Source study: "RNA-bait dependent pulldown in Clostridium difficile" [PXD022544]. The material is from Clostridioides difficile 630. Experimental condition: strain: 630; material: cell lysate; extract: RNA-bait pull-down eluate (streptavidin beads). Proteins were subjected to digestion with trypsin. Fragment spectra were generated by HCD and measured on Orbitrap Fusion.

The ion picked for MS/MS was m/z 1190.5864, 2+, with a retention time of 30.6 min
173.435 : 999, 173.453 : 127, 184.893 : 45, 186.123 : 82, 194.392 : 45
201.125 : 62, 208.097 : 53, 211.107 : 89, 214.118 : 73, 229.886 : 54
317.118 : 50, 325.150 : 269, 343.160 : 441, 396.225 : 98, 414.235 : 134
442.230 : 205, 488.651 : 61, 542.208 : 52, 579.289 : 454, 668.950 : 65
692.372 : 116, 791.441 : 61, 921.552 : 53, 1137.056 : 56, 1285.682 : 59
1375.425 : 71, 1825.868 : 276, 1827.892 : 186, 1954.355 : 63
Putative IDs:
- EVNVIPEEGETQTYVIPYGSR (prob. 90%)
Mods: none | Elemental formula: C105H162N26O37 | Error: -0.5 ppm | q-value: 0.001
Fragment ions:
m/z 579.289: y5
m/z 343.160: b3
m/z 1825.868: y16
m/z 325.150: b3-H2O
m/z 442.230: b4
m/z 414.235: a4
m/z 692.372: y6
m/z 211.107: b2-H2O
m/z 186.123: internal VN-CO
m/z 214.118: internal VN
m/z 201.125: a2
m/z 791.441: y7
m/z 542.208: internal PEEGE